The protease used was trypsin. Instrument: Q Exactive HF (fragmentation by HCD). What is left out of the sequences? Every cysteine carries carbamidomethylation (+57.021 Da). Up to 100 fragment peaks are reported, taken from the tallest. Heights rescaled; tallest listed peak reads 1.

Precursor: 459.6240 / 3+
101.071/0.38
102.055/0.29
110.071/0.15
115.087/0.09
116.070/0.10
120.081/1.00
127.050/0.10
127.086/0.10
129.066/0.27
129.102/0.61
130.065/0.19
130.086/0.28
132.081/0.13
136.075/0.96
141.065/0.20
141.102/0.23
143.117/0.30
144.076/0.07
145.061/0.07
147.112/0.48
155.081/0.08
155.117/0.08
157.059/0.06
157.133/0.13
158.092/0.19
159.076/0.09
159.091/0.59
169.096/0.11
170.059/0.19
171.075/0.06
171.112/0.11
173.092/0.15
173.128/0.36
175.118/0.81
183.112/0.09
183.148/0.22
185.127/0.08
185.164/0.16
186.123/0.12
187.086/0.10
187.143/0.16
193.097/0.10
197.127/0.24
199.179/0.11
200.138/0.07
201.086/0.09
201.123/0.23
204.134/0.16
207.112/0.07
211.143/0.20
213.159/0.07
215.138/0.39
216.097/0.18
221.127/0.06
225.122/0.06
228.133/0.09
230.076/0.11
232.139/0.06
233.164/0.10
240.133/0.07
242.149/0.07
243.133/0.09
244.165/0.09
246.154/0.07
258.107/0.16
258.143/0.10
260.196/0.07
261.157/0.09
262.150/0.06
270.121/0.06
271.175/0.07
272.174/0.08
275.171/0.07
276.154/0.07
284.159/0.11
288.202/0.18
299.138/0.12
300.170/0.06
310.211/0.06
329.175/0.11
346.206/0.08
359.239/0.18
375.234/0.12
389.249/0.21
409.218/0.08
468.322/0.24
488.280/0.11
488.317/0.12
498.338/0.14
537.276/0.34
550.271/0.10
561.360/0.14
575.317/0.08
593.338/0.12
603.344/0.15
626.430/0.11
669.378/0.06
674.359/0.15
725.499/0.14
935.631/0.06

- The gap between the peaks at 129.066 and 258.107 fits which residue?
  Gap 129.041: glutamate (E), residue mass 129.043.

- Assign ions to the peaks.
  y1 +R 175.118, y2 +L 288.202, y4 +PL 498.338, y5 +K 626.430, y6 +V 725.499, y8 +PL 935.631, y8^2 468.322, b2 +GA 129.066, b3 +E 258.107, y1-NH3 158.092, y2-NH3 271.175, a2 101.071, E immonium 102.055

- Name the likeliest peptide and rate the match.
  GAELAPLVKPLLR
Estimated confidence: confident, 99%

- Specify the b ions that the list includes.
  b2 and b3.

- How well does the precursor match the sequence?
  Calculated m/z: 459.6257; error: -3.6 ppm.

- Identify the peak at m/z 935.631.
  m/z 935.631 is labelled y8, which refers to the last 8 residues (PLVKPLLR), charge 1+.